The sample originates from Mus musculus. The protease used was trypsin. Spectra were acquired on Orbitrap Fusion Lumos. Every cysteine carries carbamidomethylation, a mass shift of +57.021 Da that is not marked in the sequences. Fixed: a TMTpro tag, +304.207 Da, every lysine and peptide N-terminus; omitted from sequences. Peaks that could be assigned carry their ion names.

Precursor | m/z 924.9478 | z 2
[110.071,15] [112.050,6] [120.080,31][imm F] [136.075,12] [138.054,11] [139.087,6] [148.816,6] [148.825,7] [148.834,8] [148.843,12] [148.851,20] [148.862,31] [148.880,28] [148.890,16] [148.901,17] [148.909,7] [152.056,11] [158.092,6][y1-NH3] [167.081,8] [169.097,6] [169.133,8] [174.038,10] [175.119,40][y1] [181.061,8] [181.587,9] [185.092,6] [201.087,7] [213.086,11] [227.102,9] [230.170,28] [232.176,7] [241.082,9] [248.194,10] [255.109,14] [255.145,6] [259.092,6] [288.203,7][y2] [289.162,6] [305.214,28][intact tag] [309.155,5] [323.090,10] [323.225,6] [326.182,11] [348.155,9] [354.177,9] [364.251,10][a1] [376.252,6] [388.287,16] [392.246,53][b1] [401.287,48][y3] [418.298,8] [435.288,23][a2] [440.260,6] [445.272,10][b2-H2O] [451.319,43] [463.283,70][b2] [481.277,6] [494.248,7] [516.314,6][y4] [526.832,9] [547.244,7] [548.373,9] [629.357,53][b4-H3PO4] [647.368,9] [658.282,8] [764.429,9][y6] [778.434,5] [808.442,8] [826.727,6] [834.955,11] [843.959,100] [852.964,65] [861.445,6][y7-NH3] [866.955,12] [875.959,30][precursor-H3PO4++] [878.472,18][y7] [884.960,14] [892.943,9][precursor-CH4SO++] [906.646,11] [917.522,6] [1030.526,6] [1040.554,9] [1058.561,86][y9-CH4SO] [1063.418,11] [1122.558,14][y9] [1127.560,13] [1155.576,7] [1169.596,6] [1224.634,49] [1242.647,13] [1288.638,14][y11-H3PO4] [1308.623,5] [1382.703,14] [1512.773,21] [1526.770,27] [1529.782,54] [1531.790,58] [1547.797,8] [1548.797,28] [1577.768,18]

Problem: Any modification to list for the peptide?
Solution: Yes. Present: phosphorylation on S4 and oxidation on M6.

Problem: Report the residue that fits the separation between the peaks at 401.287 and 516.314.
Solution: For a gap of 115.027, the match is aspartate (D), with residue mass 115.027.

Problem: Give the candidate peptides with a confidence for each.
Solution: SAPS[Phospho]PM[Oxidation]NFTDLLR
Probability correct: 99%

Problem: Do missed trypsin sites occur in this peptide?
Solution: No site was missed.

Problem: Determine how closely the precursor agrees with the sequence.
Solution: Against the calculated m/z of 924.9479, the error is -0.2 ppm.